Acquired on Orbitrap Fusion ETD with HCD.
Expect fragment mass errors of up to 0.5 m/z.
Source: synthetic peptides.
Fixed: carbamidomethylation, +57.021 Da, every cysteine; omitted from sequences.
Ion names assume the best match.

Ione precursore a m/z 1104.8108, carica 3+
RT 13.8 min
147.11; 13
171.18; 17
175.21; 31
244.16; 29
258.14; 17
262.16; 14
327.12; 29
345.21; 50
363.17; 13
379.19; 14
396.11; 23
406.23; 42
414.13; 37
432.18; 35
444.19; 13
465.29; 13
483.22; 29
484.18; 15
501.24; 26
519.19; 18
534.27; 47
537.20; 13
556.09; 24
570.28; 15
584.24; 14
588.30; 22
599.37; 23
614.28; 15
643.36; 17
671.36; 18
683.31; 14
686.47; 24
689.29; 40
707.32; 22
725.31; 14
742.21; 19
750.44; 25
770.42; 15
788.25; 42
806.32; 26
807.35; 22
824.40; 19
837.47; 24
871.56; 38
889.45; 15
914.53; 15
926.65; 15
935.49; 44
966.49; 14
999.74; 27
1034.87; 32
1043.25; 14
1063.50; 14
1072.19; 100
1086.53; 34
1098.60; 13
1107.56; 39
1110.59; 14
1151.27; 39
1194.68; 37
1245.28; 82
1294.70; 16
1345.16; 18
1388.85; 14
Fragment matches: 147.11 a2+, 175.21 y1+, 244.16 b3-H2O+ or y2-H2O+, 262.16 b3+ or y2+, 345.21 b4-H2O+, 363.17 b4+, 406.23 y4+, 432.18 b5-H2O+, 519.19 b6-H2O+, 534.27 y5+, 537.20 b6+, 556.09 y11++, 599.37 y12++, 686.47 y14++, 707.32 b8-H2O+, 725.31 b8+, 750.44 y7+, 806.32 b9-H2O+, 824.40 b9+, 837.47 y8+, 871.56 y17++, 935.49 y18++, 966.49 y9+, 1072.19 y21++, 1107.56 y22++, 1110.59 y11+, 1151.27 y23++, 1194.68 y24++, 1245.28 y25++, 1294.70 y26++, 1345.16 y27++, 1388.85 y28++
Top hit: SSSTSSSTVTSSAGSEQQNQSSSGSESTDKGSSR (confidence 0.99)
Modified residues: none | Theoretical neutral mass: 3311.4105 Da | Mass error: +0.0 ppm | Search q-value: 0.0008 | Observed mass: 3311.411 Da | Residues the ladder does not order: S1-T4, G14-E16, Q18-Q20, G24-S25, T28-D29, G31-S33